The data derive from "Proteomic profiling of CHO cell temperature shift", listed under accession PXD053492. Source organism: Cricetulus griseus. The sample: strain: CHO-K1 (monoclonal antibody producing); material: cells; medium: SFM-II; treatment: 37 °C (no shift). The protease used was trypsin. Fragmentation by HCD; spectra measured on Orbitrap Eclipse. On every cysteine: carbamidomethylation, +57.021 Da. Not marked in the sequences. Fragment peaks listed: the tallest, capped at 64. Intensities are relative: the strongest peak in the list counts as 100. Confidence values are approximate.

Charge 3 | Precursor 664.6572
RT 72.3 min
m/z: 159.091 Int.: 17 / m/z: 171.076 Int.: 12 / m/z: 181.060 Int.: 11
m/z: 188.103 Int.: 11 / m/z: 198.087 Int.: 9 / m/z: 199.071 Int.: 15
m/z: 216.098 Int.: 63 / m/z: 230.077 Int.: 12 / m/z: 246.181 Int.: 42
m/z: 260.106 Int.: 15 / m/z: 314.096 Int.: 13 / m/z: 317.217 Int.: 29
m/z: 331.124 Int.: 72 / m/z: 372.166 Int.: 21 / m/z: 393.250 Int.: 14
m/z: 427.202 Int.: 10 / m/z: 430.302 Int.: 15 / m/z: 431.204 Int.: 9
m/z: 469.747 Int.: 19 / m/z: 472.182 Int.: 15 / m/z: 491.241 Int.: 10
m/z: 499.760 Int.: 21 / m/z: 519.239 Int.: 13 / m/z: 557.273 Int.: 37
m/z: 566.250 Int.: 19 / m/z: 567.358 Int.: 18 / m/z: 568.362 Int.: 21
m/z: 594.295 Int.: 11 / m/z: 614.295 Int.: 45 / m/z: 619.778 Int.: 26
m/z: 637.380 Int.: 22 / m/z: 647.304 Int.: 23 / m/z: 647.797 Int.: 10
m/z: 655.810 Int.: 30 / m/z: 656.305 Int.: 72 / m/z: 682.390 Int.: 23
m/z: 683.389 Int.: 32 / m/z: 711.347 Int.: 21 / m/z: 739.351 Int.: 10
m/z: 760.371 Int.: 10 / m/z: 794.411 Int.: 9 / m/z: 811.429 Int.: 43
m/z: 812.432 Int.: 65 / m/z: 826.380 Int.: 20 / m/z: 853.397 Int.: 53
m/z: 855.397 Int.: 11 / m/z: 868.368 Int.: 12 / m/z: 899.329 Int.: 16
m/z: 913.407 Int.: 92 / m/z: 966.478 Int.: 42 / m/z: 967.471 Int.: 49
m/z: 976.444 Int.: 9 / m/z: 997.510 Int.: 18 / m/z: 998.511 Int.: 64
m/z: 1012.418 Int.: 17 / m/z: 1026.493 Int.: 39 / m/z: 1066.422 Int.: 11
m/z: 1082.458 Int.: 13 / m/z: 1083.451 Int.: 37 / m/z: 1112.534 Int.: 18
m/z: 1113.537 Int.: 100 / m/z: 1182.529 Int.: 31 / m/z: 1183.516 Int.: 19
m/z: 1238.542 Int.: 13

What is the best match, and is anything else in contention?
#1 GAMITHQNIISDCSAFVK (99%)

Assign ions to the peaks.
y2 246.181, b3 260.106, y3 393.250, b8++ 427.202, y6 711.347, b7 739.351, y7 826.380, b8 853.397, y8 913.407, b9 966.478, y9 1026.493

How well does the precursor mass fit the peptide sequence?
Theoretical m/z 664.6608; mass error -5.4 ppm.

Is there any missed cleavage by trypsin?
Count: 0.